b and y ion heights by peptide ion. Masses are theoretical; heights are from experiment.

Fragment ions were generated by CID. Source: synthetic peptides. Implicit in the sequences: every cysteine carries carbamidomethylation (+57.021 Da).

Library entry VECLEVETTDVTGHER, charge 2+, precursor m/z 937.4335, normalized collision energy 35
304.162	3	y2
389.149	10	b3
441.220	5	y3
498.242	19	y4
502.233	10	b4
508.244	1	y9++
599.290	39	y5
622.299	1	y11++
631.276	18	b5
686.821	3	y12++
698.358	33	y6
730.344	21	b6
743.363	4	y13++
785.856	1	b14++
813.385	36	y7
823.378	38	y14++
859.387	14	b7
887.899	7	y15++
914.433	40	y8
960.434	3	b8
1015.480	74	y9
1061.482	3	b9
1144.523	100	y10
1176.509	10	b10
1243.591	69	y11
1275.577	6	b11
1372.634	39	y12
1376.625	5	b12
1485.718	11	y13
1570.705	9	b14
1645.749	2	y14
1699.748	7	b15
1774.791	1	y15

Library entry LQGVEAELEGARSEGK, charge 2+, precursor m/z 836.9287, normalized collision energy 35
242.150	3	b2
299.171	7	b3
333.177	1	y3
398.240	6	b4
417.209	1	y8++
420.209	8	y4
473.751	1	y9++
527.282	5	b5
538.273	2	y10++
573.791	5	y11++
576.310	27	y5
598.320	5	b6
627.328	2	b12++
638.312	9	y12++
647.347	8	y6
670.844	2	b13++
687.847	14	y13++
704.369	77	y7
716.357	100	y14++
727.362	9	b7
735.365	12	b14++
763.876	4	b15++
780.387	16	y15++
840.446	1	b8
946.495	55	y9
969.489	11	b9
1026.510	2	b10
1075.538	40	y10
1097.547	3	b11
1146.575	56	y11
1253.648	16	b12
1275.618	55	y12
1340.680	5	b13
1374.686	5	y13
1431.707	39	y14
1469.723	28	b14
1526.745	4	b15
1559.766	1	y15

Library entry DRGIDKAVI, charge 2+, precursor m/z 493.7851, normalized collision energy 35
231.170	8	y2
272.135	3	b2
273.168	1	y5++
279.138	1	b5++
302.207	1	y3
329.157	1	b3
343.185	4	b6++
358.221	1	y7++
378.704	26	b7++
428.238	100	b8++
430.302	5	y4
436.272	48	y8++
442.241	16	b4
545.329	1	y5
557.268	20	b5
658.413	1	y6
685.363	21	b6
715.435	1	y7
756.400	14	b7
855.468	2	b8
871.536	1	y8

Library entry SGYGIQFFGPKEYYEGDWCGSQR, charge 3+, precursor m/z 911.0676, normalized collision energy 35
303.178	2	y2
304.134	1	y5++
308.124	4	b3
365.146	10	b4
390.210	3	y3
397.174	1	y6++
447.231	24	y4
454.688	1	y7++
478.230	16	b5
483.198	3	y8++
547.720	6	y9++
606.288	9	b6
607.262	46	y5
629.251	11	y10++
656.322	5	b12++
710.783	6	y11++
737.854	9	b13++
753.357	14	b7
775.304	4	y12++
793.341	58	y6
819.385	6	b14++
839.352	6	y13++
883.907	41	b15++
887.878	32	y14++
900.425	20	b8
916.389	2	y15++
957.446	8	b9
965.389	78	y8
969.931	37	b17++
989.923	68	y16++
1054.499	11	b10
1063.457	97	y17++
1094.432	37	y9
1127.487	100	y18++
1142.986	16	b19++
1171.497	8	b20++
1182.594	3	b11
1184.029	21	y19++
1212.539	73	y20++
1215.013	3	b21++
1257.495	25	y10
1279.042	5	b22++
1311.637	5	b12
1322.582	2	y22++
1420.559	8	y11
1474.700	9	b13
1549.601	3	y12
1637.763	3	b14
1677.696	1	y13
1766.806	1	b15
1823.828	1	b16
1938.854	1	b17

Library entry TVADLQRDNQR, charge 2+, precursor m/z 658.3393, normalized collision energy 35
201.123	2	b2
272.160	1	b3
303.178	2	y2
344.678	1	y5++
387.187	2	b4
392.719	1	b7++
408.707	2	y6++
417.220	44	y3
465.249	100	y7++
500.271	1	b5
507.254	1	b9++
522.763	6	y8++
532.247	9	y4
558.281	3	y9++
571.283	1	b10++
607.815	2	y10++
628.330	4	b6
688.349	1	y5
784.431	4	b7
816.407	1	y6
899.458	50	b8
929.491	1	y7
1013.501	4	b9
1044.518	1	y8
1115.555	1	y9
1141.560	7	b10

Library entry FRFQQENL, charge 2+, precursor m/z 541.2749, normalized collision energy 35
246.145	17	y2
290.156	1	b4++
304.177	27	b2
354.185	1	b5++
375.187	10	y3
418.706	6	b6++
451.245	9	b3
467.741	72	y7++
475.728	100	b7++
503.246	20	y4
579.304	36	b4
631.305	2	y5
707.362	36	b5
778.373	26	y6
836.405	49	b6
934.474	3	y7
950.448	12	b7

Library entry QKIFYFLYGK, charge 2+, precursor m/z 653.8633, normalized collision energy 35
204.134	8	y2
257.161	4	b2
314.179	1	y5++
367.198	24	y3
370.245	18	b3
395.710	1	y6++
414.226	1	b6++
469.245	1	y7++
470.768	1	b7++
480.282	22	y4
517.313	3	b4
525.787	2	y8++
552.300	1	b8++
580.811	5	b9++
589.834	12	y9++
627.350	51	y5
680.377	2	b5
790.413	64	y6
827.445	2	b6
937.482	98	y7
940.529	5	b7
1050.566	100	y8
1103.592	5	b8
1160.614	5	b9
1178.661	1	y9

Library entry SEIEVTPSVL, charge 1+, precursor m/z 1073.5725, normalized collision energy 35
318.202	1	y3
330.166	1	b3
415.255	29	y4
459.209	2	b4
516.303	22	y5
558.277	5	b5
615.371	4	y6
659.325	38	b6
744.414	3	y7
756.377	2	b7
843.409	9	b8
857.498	3	y8
942.478	100	b9
986.540	1	y9

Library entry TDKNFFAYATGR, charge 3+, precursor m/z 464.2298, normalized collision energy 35
167.098	1	y3++
173.092	1	b3++
175.119	1	y1
202.616	1	y4++
217.082	2	b2
232.140	9	y2
284.148	36	y5++
303.648	1	b5++
319.666	17	y6++
333.188	40	y3
345.177	4	b3
377.182	33	b6++
393.201	4	y7++
404.225	100	y4
412.701	69	b7++
459.220	1	b4
494.232	48	b8++
523.756	1	y9++
529.751	31	b9++
567.289	54	y5
580.275	15	b10++
587.804	7	y10++
606.288	4	b5
638.326	33	y6
645.317	1	y11++
753.357	16	b6
785.394	1	y7
824.394	29	b7
987.457	1	b8
1058.494	1	b9

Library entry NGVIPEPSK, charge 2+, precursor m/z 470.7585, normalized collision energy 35
147.113	1	y1
172.072	4	b2
234.145	1	y2
271.140	66	b3
279.150	1	y5++
331.198	3	y3
335.692	2	y6++
384.224	34	b4
385.226	6	y7++
413.737	1	y8++
460.240	1	y4
481.277	1	b5
557.293	70	y5
610.320	1	b6
670.377	100	y6
707.372	1	b7
769.445	6	y7
794.404	1	b8
826.467	1	y8

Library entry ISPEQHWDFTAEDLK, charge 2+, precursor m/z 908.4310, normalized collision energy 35
260.197	2	y2
298.176	1	b3
375.224	2	y3
412.213	1	y7++
427.219	1	b4
504.266	2	y4
555.277	1	b5
575.304	3	y5
621.283	1	b10++
631.296	1	y10++
656.801	1	b11++
676.351	4	y6
692.336	6	b6
695.325	2	y11++
721.323	1	b12++
759.847	1	y12++
778.836	4	b13++
808.373	100	y13++
823.420	9	y7
835.378	3	b14++
851.889	14	y14++
878.416	6	b7
938.447	9	y8
993.442	6	b8
1124.526	15	y9
1140.511	3	b9
1241.559	3	b10
1261.585	11	y10
1312.596	2	b11
1389.643	2	y11
1441.638	3	b12
1518.686	1	y12
1556.665	10	b13
1615.739	1	y13
1669.749	3	b14

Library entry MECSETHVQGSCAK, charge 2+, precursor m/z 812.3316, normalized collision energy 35
261.090	7	b2
375.184	1	y7++
378.181	12	y3
421.121	20	b3
465.213	9	y4
522.234	74	y5
637.196	13	b5
650.293	68	y6
682.290	70	y12++
703.760	3	b12++
738.243	9	b6
739.279	9	b13++
746.811	10	y13++
749.361	88	y7
875.302	48	b7
886.420	100	y8
974.371	69	b8
987.468	63	y9
1102.429	67	b9
1116.510	12	y10
1159.451	12	b10
1203.542	27	y11
1246.483	20	b11
1363.573	19	y12
1477.550	20	b13

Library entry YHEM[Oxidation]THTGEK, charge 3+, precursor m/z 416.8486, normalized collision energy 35
147.113	16	y1
167.092	5	y3++
215.590	3	b3++
217.616	1	y4++
276.155	3	y2
286.145	15	y5++
301.130	51	b2
333.177	12	y3
430.172	2	b3
434.225	68	y4
458.685	4	b7++
474.708	49	y8++
487.195	23	b8++
543.238	100	y9++
551.717	77	b9++
571.283	5	y5
577.208	2	b4
678.255	3	b5
815.314	1	b6
819.367	3	y7

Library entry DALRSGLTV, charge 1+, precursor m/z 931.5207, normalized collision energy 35
300.155	1	b3
332.218	1	y3
389.239	1	y4
456.257	6	b4
476.271	1	y5
543.289	2	b5
600.310	1	b6
632.373	2	y6
713.394	3	b7
745.457	3	y7
814.442	6	b8
816.494	100	y8